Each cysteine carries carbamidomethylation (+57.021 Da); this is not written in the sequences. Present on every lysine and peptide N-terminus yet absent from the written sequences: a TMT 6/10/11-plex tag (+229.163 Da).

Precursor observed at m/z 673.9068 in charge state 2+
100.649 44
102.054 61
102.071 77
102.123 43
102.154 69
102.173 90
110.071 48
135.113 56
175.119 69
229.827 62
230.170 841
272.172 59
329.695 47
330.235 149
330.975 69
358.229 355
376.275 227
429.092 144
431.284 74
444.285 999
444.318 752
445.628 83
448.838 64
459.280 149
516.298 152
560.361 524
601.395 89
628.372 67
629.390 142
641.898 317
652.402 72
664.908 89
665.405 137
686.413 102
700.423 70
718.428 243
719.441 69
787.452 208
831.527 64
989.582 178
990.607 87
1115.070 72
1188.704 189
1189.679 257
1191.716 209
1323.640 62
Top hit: QTGIGTPSK
Certainty: firm, 99%
Formula: C53[13C]8H105N13[15N]2O18
Calculated monoisotopic mass: 1345.7971 Da
Error: +1.4 ppm
Intensity explained: 45%
Cleavages seen: 7 of 8
Protein match: Nuclear pore complex protein Nup153 (Nup153, P49791)
Residues: 694-702
Measured neutral mass: 1345.799 Da
Order not fixed by the main ion series: P7-S8
Ion assignments: y1 +K 376.275, y3 +PS 560.361, y5 +GT 718.428, y8 +TGI 989.582, b1 +Q 358.229, b2 +T 459.280, b3 +G 516.298, b4 +I 629.390, b5 +G 686.413, b6 +T 787.452, y5-H2O 700.423, a1 330.235, a2 431.284, precursor-H2O^2+ 664.908, tag ion 230.170, precursor-H2O^2+ 13C 665.405

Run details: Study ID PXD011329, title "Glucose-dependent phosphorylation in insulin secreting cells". Taxon: Rattus norvegicus. Recorded for this sample: strain: INS-1E; material: cell lysate; medium: Krebs-Ringer bicarbonate HEPES buffer; multiplexed conditions: high glucose 16.7 mM and low glucose 2.5 mM at 5, 30 and 60 min. The peptides result from digestion with trypsin. Spectra were acquired on LTQ Orbitrap Elite.